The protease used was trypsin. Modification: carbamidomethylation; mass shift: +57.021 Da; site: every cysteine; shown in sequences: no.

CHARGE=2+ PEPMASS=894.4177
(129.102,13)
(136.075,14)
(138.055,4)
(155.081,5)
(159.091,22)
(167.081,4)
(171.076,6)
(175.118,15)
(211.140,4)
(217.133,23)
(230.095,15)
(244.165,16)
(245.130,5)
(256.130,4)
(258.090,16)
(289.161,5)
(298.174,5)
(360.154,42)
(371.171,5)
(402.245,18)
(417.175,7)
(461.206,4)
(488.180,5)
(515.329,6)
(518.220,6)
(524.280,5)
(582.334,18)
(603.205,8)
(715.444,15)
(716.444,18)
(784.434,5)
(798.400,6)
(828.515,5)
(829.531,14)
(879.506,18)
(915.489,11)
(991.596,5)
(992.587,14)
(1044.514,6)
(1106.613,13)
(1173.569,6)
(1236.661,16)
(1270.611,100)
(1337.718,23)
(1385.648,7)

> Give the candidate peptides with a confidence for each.
TGPFDPEEMLFTFTR (high, 99%)

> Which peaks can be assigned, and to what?
175.118 y1, 256.130 b3, 360.154 internal-PFD, 417.175 internal-GPFD, 518.220 b5, 524.280 y4, 784.434 y6, 915.489 y7, 1044.514 y8, 1173.569 y9, 1270.611 y10, 1385.648 y11

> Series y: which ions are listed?
y1, y4, y6, y7, y8, y9, y10 and y11.

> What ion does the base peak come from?
That peak, m/z 1270.611, is y10: the last 10 residues (PEEMLFTFTR), charge 1+.